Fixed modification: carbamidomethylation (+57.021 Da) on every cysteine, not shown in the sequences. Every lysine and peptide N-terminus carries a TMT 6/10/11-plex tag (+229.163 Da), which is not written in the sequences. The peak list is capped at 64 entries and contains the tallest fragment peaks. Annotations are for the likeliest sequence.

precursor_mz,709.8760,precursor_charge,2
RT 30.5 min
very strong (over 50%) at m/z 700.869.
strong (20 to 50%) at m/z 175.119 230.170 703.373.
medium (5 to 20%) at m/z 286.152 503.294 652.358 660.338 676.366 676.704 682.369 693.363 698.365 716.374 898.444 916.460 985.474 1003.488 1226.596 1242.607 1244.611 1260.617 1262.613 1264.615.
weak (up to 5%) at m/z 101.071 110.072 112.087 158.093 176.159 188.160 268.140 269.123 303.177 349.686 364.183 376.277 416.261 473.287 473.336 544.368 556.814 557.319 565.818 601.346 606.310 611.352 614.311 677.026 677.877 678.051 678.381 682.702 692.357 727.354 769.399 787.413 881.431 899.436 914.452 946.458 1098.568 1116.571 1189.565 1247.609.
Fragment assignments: 175.12 y1 +R, 303.18 y2 +Q, 416.26 y3 +I, 503.29 y4 +S, 787.41 b5, 916.46 b6 +E, 1003.49 b7 +S, 1116.57 b8 +I, 158.09 y1-17, 286.15 y2-17, 769.40 b5-18, 898.44 b6-18, 899.44 b6-17, 985.47 b7-18, 1098.57 b8-18, 700.87 p-18(2+), 101.07 immonium Q, 112.09 immonium R-17, 230.17 intact tag
Assignment: AEQTQESIQR 0.99
Mods: only the fixed ones
Molecular formula: C55[13C]4H100N17[15N]O22
Intensity explained: 46%
Backbone bonds with an ion: 5 of 9
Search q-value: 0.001
Source protein: Isoform 2 of Putative monooxygenase p33MONOX (P33monox, Q9DBN4-2)
Position in protein: 41-50
Organism: Mus musculus

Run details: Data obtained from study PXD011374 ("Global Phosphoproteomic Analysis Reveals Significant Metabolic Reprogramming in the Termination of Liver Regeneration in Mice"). The analysed material came from Mus musculus. Conditions of this sample: material: liver; extract: phosphopeptides (IMAC enrichment). For digestion, trypsin was used. Instrument = Q Exactive Plus; fragmentation = HCD.